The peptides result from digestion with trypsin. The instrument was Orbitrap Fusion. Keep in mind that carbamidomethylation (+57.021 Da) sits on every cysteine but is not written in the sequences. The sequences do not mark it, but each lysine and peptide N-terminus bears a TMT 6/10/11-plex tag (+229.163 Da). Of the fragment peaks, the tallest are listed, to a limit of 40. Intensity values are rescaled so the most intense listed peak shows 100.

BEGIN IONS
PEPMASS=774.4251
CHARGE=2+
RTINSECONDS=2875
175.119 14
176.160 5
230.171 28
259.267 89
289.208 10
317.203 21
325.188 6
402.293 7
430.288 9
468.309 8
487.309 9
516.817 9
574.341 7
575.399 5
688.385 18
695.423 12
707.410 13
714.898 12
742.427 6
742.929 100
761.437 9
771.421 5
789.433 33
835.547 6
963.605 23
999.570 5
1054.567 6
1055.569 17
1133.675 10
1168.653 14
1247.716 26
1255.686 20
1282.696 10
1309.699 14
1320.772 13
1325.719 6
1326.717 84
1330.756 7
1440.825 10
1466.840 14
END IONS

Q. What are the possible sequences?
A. SLGSNTPINM[Oxidation]IR (firm)

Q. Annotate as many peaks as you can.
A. {"y1": 175.119, "whole tag": 230.171, "a1": 289.208, "b1": 317.203, "a2": 402.293, "b2": 430.288, "b3": 487.309, "b4": 574.341, "b5": 688.385, "y6-CH4SO": 695.423, "parent-CH4SO^2": 742.427, "a6": 761.437, "b6-H2O": 771.421, "b6": 789.433, "b8": 999.570, "y10-CH4SO": 1054.567}

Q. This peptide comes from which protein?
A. Small ribosomal subunit protein uS5 (rpsE, P21467), residues 127 to 138.

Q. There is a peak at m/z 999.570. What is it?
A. The annotation at m/z 999.570 is b8, which stands for the first 8 residues (SLGSNTPI), charge 1+.